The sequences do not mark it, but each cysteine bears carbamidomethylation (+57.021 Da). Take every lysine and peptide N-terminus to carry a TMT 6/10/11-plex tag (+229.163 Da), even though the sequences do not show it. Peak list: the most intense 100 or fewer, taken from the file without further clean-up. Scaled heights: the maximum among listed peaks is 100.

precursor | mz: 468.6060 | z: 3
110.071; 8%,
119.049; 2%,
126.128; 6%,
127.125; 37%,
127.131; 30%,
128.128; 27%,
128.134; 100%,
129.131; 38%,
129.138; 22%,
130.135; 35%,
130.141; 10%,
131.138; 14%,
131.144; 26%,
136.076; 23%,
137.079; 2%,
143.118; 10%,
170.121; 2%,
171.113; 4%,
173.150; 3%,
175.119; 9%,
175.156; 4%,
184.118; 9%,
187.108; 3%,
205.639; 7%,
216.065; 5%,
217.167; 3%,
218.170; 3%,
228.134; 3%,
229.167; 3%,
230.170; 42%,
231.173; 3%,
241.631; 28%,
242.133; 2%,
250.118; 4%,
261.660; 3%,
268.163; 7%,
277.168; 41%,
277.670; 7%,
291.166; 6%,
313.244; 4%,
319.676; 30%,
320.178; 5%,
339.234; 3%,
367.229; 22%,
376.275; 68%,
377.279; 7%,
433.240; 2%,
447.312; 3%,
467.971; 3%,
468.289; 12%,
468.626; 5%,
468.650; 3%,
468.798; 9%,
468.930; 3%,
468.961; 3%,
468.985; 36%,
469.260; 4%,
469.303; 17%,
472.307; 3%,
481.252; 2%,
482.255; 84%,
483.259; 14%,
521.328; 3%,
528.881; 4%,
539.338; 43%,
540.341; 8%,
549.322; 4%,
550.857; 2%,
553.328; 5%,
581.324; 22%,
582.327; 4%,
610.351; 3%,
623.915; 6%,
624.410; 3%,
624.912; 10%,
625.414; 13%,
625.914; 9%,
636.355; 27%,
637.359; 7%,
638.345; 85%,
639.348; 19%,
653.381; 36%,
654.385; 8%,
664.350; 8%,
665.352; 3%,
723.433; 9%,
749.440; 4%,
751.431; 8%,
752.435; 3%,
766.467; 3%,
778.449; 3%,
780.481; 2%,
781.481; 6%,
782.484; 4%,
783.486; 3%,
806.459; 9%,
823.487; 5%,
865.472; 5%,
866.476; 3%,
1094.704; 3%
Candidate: HDVGLNYK, 99%
Bonds covered: 7 of 7
Residues the ladder does not order: none
Marked peaks:
- 376.28: y1
- 539.34: y2
- 653.38: y3
- 766.47: y4
- 823.49: y5
- 367.23: b1
- 184.12: b1++
- 482.26: b2
- 241.63: b2++
- 581.32: b3
- 291.17: b3++
- 638.35: b4
- 319.68: b4++
- 751.43: b5
- 865.47: b6
- 433.24: b6++
- 521.33: y2-H2O
- 261.66: y2-NH3++
- 636.36: y3-NH3
- 749.44: y4-NH3
- 806.46: y5-NH3
- 339.23: a1
- 553.33: a3
- 610.35: a4
- 723.43: a5
- 143.12: internal GL-CO
- 171.11: internal GL
- 228.13: internal LN
- 110.07: immonium H
- 136.08: immonium Y
- 230.17: tag ion
- 126.13: reporter ion
- 127.13: reporter ion
- 127.13: reporter ion
- 128.13: reporter ion
- 128.13: reporter ion
- 129.13: reporter ion
- 129.14: reporter ion
- 130.14: reporter ion
- 130.14: reporter ion
- 131.14: reporter ion
- 131.14: reporter ion
- 137.08: immonium Y isotope
- 231.17: tag ion isotope
- 242.13: b2++ isotope
- 320.18: b4++ isotope
- 377.28: y1 isotope
- 483.26: b2 isotope
- 540.34: y2 isotope
- 582.33: b3 isotope
- 637.36: y3-NH3 isotope
- 639.35: b4 isotope
- 654.39: y3 isotope
- 752.44: b5 isotope
- 866.48: b6 isotope

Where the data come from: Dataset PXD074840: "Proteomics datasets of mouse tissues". The sample derives from Mus musculus. Tissue lysis in RIPA, acetone precipitation, trypsin digestion, TMT11plex labelling, ZIC-HILIC glycopeptide enrichment; Vanquish Neo nanoLC, Orbitrap Exploris 240, DDA stepped HCD. Experimental condition: strain: C57BL/6N; sex: male and female mixed in TMT set. Proteins were digested with trypsin. The measurements used Orbitrap Exploris 240 as the mass spectrometer and HCD for fragmentation.